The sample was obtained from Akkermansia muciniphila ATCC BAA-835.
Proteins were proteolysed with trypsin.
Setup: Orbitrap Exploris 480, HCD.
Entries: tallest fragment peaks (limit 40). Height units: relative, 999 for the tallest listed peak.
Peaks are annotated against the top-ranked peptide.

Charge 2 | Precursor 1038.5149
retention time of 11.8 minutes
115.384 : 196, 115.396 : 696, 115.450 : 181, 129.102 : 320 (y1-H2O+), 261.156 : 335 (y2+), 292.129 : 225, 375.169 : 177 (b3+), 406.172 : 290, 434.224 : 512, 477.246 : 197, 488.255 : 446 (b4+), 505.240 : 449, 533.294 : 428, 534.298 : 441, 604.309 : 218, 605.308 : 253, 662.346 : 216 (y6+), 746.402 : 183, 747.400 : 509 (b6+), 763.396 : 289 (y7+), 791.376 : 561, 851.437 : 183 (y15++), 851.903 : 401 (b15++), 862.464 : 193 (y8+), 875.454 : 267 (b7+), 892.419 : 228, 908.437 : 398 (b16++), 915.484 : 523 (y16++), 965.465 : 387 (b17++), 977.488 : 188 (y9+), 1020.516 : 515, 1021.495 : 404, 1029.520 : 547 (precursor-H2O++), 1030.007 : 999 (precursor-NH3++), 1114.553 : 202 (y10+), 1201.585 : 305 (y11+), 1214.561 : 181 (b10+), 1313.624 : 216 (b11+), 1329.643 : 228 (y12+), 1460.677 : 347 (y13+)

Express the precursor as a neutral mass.
The expression (m/z − 1.00728) × 2 evaluates to 2075.015 Da.

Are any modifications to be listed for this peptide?
No.

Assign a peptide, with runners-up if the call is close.
MDKLKMQSHDVTSSNINK (prob. 0.99)

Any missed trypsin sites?
2 missed, following K3 and K5.